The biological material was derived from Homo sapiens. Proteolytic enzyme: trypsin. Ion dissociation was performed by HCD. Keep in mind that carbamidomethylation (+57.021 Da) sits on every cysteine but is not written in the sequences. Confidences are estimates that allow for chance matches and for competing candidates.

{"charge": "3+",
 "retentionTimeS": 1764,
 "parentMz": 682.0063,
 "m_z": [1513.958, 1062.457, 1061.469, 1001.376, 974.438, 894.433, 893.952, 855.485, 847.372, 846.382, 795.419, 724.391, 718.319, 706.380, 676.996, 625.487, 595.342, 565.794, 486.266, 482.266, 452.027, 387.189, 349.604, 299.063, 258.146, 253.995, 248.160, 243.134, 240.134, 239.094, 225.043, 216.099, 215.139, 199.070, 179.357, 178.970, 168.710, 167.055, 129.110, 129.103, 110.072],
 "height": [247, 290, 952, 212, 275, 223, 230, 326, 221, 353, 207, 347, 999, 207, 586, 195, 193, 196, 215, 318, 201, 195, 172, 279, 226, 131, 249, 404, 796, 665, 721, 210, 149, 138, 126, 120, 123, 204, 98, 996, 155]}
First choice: EKELLELQSQQ(+0.98)ACTHTK (high)
Modified residues: deamidation on Q11 | Share of listed intensity explained: 43% | Backbone bonds with an ion: 8 of 16 | From protein: Coiled-coil domain-containing protein 89 (CCDC89, Q8N998) | Organism: Homo sapiens | Precursor neutral mass: 2042.997 Da | Stretches of unproven order: E1-K2, L4-L7, Q11-C13, T14-H15, T16-K17
Assigned peaks:
- H immonium, 110.072
- y(1)-H2O, 129.103
- b(2)-H2O, 240.134
- y(2), 248.160
- b(2), 258.146
- b(3), 387.189
- b(4)-H2O, 482.266
- y(4), 486.266
- b(5)-H2O, 595.342
- b(6)-H2O, 724.391
- y(7), 846.382
- b(7), 855.485
- y(8), 974.438
- y(9), 1061.469